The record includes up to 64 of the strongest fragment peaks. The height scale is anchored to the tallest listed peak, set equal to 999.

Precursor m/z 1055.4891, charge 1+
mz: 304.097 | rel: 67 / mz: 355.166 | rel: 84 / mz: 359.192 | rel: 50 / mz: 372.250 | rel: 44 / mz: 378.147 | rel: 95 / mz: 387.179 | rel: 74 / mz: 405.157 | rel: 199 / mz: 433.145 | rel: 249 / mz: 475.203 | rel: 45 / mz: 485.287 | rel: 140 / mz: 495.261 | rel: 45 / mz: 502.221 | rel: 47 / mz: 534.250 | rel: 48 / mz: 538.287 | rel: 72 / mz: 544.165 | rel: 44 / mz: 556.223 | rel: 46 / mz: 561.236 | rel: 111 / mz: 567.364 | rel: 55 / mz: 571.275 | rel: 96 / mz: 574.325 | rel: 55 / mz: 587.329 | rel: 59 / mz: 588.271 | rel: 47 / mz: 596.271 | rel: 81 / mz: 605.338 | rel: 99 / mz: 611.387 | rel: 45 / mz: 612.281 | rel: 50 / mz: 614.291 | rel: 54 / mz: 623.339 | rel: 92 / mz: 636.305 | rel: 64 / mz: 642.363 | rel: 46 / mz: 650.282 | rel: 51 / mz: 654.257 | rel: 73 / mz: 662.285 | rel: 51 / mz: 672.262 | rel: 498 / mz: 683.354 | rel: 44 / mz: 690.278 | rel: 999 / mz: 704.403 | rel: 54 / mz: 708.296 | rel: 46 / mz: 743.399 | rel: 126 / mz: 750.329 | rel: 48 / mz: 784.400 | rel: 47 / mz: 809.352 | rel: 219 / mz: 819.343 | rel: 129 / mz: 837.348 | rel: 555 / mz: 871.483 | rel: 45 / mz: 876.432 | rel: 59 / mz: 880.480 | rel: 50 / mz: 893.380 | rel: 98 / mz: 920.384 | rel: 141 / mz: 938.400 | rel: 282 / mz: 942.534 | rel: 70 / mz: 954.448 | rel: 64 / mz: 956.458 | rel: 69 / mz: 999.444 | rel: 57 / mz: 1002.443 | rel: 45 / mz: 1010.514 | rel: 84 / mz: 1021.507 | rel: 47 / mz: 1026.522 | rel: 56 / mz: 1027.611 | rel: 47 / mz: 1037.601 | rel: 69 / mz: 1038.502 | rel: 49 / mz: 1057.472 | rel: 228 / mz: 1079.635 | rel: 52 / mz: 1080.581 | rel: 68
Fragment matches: 623.339 = y5, 304.097 = b3 +GMD, 433.145 = b4 +E, 561.236 = b5 +K, 690.278 = b6 +E, 837.348 = b7 +F, 938.400 = b8 +T, 605.338 = y5-18, 672.262 = b6-18, 819.343 = b7-18, 920.384 = b8-18, 662.285 = a6, 809.352 = a7, 502.221 = DEKE internal, 534.250 = EKEF internal
Possible peptides:
  GMDEKEFTV (prob. 99%)
Modified residues: none; Calculated monoisotopic mass: 1054.4641 Da; Mass error: +16.8 ppm; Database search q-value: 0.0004; Measured neutral mass: 1054.482 Da

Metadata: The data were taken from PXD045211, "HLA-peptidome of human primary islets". Sample source (organism): Homo sapiens. Recorded for this sample: material: pancreatic islets; clinical group: non-diabetic donor; treatment: none (untreated); extract: HLA class I-bound peptides (W6/32 immunoprecipitation). Prep note: protease digestion skipped. Mass spectrometer used: timsTOF SCP.